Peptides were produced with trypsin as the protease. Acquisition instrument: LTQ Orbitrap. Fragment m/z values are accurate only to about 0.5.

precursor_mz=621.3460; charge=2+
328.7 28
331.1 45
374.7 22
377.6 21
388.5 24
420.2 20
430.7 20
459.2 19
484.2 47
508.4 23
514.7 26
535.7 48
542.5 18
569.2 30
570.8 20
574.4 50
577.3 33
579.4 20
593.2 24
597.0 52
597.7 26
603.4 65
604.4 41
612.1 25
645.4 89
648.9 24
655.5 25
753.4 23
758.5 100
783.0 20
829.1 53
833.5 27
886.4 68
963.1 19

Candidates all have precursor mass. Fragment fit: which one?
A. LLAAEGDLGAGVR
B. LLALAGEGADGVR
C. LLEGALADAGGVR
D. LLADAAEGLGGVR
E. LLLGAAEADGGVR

C
Ion types: b and y; matched: 4 for A, 3 for B, 12 for C, 6 for D and 4 for E.

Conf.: 0.99
Fragment matches: [(758.5, "y8+"), (645.4, "y7+"), (886.4, "y10+"), (574.4, "y6+"), (484.2, "b5+"), (331.1, "y3+"), (388.5, "y4+"), (508.4, "y11++"), (579.4, "b6-H2O+"), (459.2, "y5+")]